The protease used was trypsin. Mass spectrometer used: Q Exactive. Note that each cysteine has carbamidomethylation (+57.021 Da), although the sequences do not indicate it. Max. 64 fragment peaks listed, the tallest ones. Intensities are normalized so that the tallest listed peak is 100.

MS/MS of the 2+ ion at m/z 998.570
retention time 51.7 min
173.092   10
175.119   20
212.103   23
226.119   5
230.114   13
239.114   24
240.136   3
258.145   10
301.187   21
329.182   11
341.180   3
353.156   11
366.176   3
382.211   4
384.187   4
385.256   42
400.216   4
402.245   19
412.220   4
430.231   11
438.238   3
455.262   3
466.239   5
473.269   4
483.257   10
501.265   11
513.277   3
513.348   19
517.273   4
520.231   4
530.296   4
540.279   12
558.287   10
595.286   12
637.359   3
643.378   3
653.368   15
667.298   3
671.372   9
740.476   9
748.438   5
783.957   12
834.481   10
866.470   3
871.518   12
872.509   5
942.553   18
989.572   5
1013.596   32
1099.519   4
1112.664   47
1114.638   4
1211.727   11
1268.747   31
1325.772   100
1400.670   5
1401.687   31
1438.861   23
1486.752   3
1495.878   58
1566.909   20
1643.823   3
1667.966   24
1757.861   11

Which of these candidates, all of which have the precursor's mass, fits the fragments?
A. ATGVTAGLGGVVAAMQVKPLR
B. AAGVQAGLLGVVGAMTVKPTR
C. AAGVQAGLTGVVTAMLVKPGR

ATGVTAGLGGVVAAMQVKPLR, option A. Counting the matched b and y ions gives 25 for A, 2 for B and 4 for C.

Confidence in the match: 0.99
Fragment assignments: b2 173.09 | y1 175.12 | b3-H2O 212.10 | b3 230.11 | int. TGV-H2O 240.14 | int. TGV 258.15 | a4 301.19 | b4 329.18 | y3 385.26 | b5-H2O 412.22 | b5 430.23 | a6 473.27 | b6-H2O 483.26 | b6 501.27 | y4 513.35 | a7 530.30 | b7-H2O 540.28 | b7 558.29 | a8 643.38 | b8-H2O 653.37 | b8 671.37 | y6 740.48 | y15++ 748.44 | y16++ 783.96 | y17++ 834.48 | b11-H2O 866.47 | y7 871.52 | y8 942.55 | precursor-H2O++ 989.57 | y9 1013.60 | y10 1112.66 | y11 1211.73 | y12 1268.75 | y13 1325.77 | y14 1438.86 | y15 1495.88 | y16 1566.91 | y17 1667.97